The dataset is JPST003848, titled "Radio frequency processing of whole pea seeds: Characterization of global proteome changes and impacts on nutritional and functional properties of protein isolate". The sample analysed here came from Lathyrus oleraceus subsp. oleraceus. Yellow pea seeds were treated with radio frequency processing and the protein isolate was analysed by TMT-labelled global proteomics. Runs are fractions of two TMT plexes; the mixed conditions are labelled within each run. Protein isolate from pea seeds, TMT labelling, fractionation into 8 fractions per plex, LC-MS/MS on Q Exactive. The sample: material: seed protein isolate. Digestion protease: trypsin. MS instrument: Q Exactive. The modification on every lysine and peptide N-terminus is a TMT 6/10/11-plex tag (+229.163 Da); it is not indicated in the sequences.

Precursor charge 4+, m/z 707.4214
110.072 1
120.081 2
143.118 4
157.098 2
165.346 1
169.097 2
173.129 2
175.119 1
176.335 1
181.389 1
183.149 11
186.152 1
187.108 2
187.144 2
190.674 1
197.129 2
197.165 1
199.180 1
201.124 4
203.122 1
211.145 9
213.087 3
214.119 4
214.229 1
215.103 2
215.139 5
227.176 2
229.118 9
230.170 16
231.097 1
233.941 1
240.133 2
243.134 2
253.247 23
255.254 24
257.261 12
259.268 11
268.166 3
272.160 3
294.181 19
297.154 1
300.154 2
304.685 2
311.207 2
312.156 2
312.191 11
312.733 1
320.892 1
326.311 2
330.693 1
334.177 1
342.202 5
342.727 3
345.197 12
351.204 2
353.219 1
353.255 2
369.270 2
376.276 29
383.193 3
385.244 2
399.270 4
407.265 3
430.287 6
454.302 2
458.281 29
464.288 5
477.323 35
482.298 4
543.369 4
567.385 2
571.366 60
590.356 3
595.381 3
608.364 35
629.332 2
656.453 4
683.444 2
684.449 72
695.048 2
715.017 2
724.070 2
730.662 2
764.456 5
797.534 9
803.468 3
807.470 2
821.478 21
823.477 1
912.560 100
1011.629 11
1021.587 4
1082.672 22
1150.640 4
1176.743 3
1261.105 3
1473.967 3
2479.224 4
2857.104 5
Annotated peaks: [(376.276, "y1+"), (477.323, "y2+"), (608.364, "y3+"), (304.685, "y3++"), (764.456, "y5+"), (821.478, "y6+"), (1021.587, "y8+"), (1150.640, "y9+"), (345.197, "b1+"), (458.281, "b2+"), (571.366, "b3+"), (684.449, "b4+"), (797.534, "b5+"), (912.560, "b6+"), (1011.629, "b7+"), (1082.672, "b8+"), (590.356, "y3-H2O+"), (803.468, "y6-H2O+"), (430.287, "a2+"), (543.369, "a3+"), (656.453, "a4+"), (157.098, "internal-VG"), (169.097, "internal-AP"), (173.129, "internal-TV-CO"), (183.149, "internal-PL-CO"), (187.108, "internal-DV-CO"), (187.144, "internal-LT-CO"), (197.129, "internal-LT-H2O"), (199.180, "internal-IL-CO"), (201.124, "internal-TV"), (211.145, "internal-PL"), (213.087, "internal-ET-H2O"), (214.119, "internal-VGG"), (215.103, "internal-DV"), (215.139, "internal-LT"), (227.176, "internal-IL"), (229.118, "internal-LD"), (231.097, "internal-ET"), (243.134, "internal-IE"), (268.166, "internal-VAP"), (272.160, "internal-TLG"), (294.181, "internal-PLT-H2O"), (300.154, "internal-GIE"), (312.191, "internal-PLT"), (342.202, "internal-LLD"), (383.193, "internal-DVAP"), (385.244, "internal-LTLG"), (482.298, "internal-PLTLG"), (595.381, "internal-PLTLGI"), (230.170, "tag ion")]
Plausible peptides:
1. DILLLDVAPLTLGIETVGGVMTK, 99%
Calculated mass: 2825.6593 Da | Error: -1.0 ppm | Explained intensity: 79% | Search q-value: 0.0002 | Measured neutral mass: 2825.656 Da